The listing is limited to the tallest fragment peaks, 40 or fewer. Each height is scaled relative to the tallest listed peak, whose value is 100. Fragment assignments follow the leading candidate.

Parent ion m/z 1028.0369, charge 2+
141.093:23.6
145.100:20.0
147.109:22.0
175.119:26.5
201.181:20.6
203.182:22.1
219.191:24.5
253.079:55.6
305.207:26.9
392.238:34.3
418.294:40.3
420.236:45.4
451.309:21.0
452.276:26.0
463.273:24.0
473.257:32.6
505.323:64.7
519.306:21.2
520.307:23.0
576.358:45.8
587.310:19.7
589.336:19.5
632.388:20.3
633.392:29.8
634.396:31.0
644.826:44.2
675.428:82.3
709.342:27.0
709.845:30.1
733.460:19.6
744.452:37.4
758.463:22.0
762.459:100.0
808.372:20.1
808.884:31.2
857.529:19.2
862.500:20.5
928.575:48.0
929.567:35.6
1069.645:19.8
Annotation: 463.273 b2 +[+304.2054]-GT, 576.358 b3 +L, 675.428 b4 +V, 762.459 b5 +S, 1069.645 b8 +PPI, 744.452 b5-H2O, 305.207 cleaved tag
Top hit: [+304.2054]-GTLVSPPISGTAGSC[+57.0215]LSF 80%; alternatively another sequence or form 20%
Neutral mass: 2054.059 Da

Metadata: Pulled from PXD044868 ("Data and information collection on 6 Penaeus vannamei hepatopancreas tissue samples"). Species of origin: Penaeus vannamei. Sample conditions: material: hepatopancreas; treatment: white spot syndrome virus infection; time: 12 h post infection. Proteins were proteolysed with trypsin. Data acquired on Q Exactive HF.